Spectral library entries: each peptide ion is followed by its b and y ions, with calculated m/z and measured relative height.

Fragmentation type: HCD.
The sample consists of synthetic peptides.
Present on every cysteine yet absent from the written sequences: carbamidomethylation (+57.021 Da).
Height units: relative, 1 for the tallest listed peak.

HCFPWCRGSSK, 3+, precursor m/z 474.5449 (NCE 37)
mz = 147.113 int = 0.350 assignment = y1
mz = 234.145 int = 0.110 assignment = y2
mz = 298.097 int = 1.000 assignment = b2
mz = 321.177 int = 0.030 assignment = y3
mz = 378.198 int = 0.090 assignment = y4
mz = 440.708 int = 0.100 assignment = y7++
mz = 445.165 int = 0.550 assignment = b3
mz = 489.235 int = 0.750 assignment = y8++
mz = 522.718 int = 0.020 assignment = b7++
mz = 534.299 int = 0.120 assignment = y5
mz = 542.218 int = 0.050 assignment = b4
mz = 551.229 int = 0.020 assignment = b8++
mz = 562.769 int = 0.100 assignment = y9++
mz = 594.745 int = 0.060 assignment = b9++
mz = 638.261 int = 0.040 assignment = b10++
mz = 642.784 int = 0.040 assignment = y10++
mz = 694.330 int = 0.470 assignment = y6
mz = 728.297 int = 0.040 assignment = b5
mz = 880.409 int = 0.570 assignment = y7
mz = 977.462 int = 0.790 assignment = y8

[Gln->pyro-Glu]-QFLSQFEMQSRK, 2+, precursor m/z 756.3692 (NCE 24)
mz = 147.113 int = 0.120 assignment = y1
mz = 303.214 int = 0.090 assignment = y2
mz = 372.192 int = 0.510 assignment = b3
mz = 390.246 int = 0.300 assignment = y3
mz = 459.224 int = 0.290 assignment = b4
mz = 518.305 int = 0.300 assignment = y4
mz = 527.261 int = 0.270 assignment = y8++
mz = 570.777 int = 1.000 assignment = y9++
mz = 587.282 int = 0.280 assignment = b5
mz = 627.319 int = 0.360 assignment = y10++
mz = 734.351 int = 0.420 assignment = b6
mz = 778.388 int = 0.710 assignment = y6
mz = 863.393 int = 0.190 assignment = b7
mz = 925.456 int = 0.930 assignment = y7
mz = 1053.515 int = 0.240 assignment = y8
mz = 1140.547 int = 0.260 assignment = y9
mz = 1365.626 int = 0.080 assignment = b11

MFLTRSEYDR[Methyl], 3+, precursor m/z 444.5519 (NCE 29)
mz = 189.135 int = 0.120 assignment = y1
mz = 279.116 int = 0.050 assignment = b2
mz = 420.204 int = 0.020 assignment = y6++
mz = 467.225 int = 0.030 assignment = y3
mz = 470.728 int = 0.170 assignment = y7++
mz = 527.270 int = 0.870 assignment = y8++
mz = 596.267 int = 0.010 assignment = y4
mz = 600.804 int = 1.000 assignment = y9++
mz = 683.299 int = 0.050 assignment = y5

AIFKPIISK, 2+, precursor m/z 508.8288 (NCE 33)
mz = 147.113 int = 0.380 assignment = y1
mz = 185.128 int = 0.290 assignment = b2
mz = 234.145 int = 0.320 assignment = y2
mz = 332.197 int = 0.050 assignment = b3
mz = 343.234 int = 0.050 assignment = y6++
mz = 347.229 int = 0.150 assignment = y3
mz = 416.768 int = 0.170 assignment = y7++
mz = 473.310 int = 0.120 assignment = y8++
mz = 557.366 int = 1.000 assignment = y5
mz = 670.429 int = 0.130 assignment = b6
mz = 685.461 int = 0.290 assignment = y6
mz = 783.513 int = 0.080 assignment = b7
mz = 832.529 int = 0.660 assignment = y7

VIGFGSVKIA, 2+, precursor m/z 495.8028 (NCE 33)
mz = 203.139 int = 0.120 assignment = y2
mz = 213.160 int = 0.740 assignment = b2
mz = 270.181 int = 0.350 assignment = b3
mz = 331.234 int = 0.550 assignment = y3
mz = 417.250 int = 0.010 assignment = b4
mz = 430.302 int = 0.080 assignment = y4
mz = 446.269 int = 0.040 assignment = y9++
mz = 474.271 int = 0.010 assignment = b5
mz = 517.334 int = 0.050 assignment = y5
mz = 561.303 int = 0.050 assignment = b6
mz = 574.356 int = 0.260 assignment = y6
mz = 660.372 int = 0.020 assignment = b7
mz = 721.424 int = 0.110 assignment = y7
mz = 778.446 int = 1.000 assignment = y8
mz = 788.466 int = 0.020 assignment = b8
mz = 891.530 int = 0.120 assignment = y9
mz = 901.551 int = 0.010 assignment = b9

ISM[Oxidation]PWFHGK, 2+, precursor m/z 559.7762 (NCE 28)
mz = 147.113 int = 0.120 assignment = y1
mz = 201.123 int = 0.100 assignment = b2
mz = 204.134 int = 0.070 assignment = y2
mz = 341.193 int = 0.110 assignment = y3
mz = 348.159 int = 0.050 assignment = b3
mz = 386.200 int = 0.070 assignment = y6++
mz = 459.718 int = 0.210 assignment = y7++
mz = 488.262 int = 0.110 assignment = y4
mz = 503.234 int = 0.180 assignment = y8++
mz = 674.341 int = 0.050 assignment = y5
mz = 771.394 int = 1.000 assignment = y6
mz = 915.418 int = 0.020 assignment = b7
mz = 918.429 int = 0.090 assignment = y7
mz = 1005.461 int = 0.150 assignment = y8